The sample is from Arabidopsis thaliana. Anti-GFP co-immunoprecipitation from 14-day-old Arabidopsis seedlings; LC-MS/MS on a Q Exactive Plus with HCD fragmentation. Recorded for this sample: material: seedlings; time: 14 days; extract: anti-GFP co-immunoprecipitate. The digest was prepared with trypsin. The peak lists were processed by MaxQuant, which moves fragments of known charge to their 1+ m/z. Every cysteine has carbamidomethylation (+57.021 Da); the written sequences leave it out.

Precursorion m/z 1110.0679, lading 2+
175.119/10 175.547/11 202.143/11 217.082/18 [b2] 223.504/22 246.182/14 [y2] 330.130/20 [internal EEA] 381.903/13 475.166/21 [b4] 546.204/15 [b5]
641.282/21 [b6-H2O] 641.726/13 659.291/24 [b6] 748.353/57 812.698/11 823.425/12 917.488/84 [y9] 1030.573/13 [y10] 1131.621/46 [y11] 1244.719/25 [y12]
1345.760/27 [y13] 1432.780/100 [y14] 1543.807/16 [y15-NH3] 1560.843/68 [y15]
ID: TDEEALQSTITIGEALEATVK, probability 0.99
PTMs: none; Formula: C94H159N23O38; Intensity explained: 76%; Bond coverage: 11 of 20; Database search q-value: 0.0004; Observed mass: 2218.121 Da; Residues the ladder does not order: T1-D2, G13-T19, V20-K21